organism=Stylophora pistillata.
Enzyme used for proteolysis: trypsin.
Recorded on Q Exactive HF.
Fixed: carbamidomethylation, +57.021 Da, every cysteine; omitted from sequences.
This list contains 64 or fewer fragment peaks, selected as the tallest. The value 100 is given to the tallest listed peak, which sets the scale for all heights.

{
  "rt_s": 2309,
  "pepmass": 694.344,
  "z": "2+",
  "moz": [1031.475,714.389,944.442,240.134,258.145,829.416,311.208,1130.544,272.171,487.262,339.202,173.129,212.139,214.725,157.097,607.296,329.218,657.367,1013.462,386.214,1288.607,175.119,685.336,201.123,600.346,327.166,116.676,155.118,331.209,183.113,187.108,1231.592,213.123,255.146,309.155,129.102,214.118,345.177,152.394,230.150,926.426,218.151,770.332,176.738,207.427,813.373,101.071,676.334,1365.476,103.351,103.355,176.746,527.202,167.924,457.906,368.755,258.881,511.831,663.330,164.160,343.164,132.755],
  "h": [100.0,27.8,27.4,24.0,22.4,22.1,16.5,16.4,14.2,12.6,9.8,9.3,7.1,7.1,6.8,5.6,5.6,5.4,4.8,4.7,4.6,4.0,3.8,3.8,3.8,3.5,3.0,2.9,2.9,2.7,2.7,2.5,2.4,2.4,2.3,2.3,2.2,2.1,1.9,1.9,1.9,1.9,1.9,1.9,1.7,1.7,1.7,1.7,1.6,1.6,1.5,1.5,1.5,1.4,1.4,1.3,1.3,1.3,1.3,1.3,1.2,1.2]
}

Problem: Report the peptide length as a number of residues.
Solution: Peptide length = 14 residues.

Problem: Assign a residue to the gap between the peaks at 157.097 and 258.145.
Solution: A gap of 101.048 fits threonine (T), residue mass 101.048.

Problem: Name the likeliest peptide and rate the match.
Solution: VGTVSDN[+0.9840]GGITNPR
Certainty: firm
Close rivals: -

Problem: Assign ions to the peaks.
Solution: 129.102 a2, 157.097 b2, 173.129 int TV-CO, 175.119 y1, 183.113 int TV-H2O, 187.108 int VS, 201.123 int TV, 230.150 a3, 240.134 b3-H2O, 255.146 y2-NH3, 258.145 b3, 272.171 y2, 339.202 b4-H2O, 343.164 int N[+0.9840]GGI, 345.177 int GTVS, 386.214 y3, 487.262 y4, 600.346 y5, 607.296 y12-H2O++, 657.367 y6, 685.336 precursor-H2O++, 714.389 y7, 770.332 b9-H2O, 829.416 y8, 926.426 y9-H2O, 944.442 y9, 1013.462 y10-H2O, 1031.475 y10, 1130.544 y11, 1231.592 y12, 1288.607 y13

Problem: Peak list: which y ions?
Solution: y1, y2, y3, y4, y5, y6, y7, y8, y9, y10, y11, y12 and y13.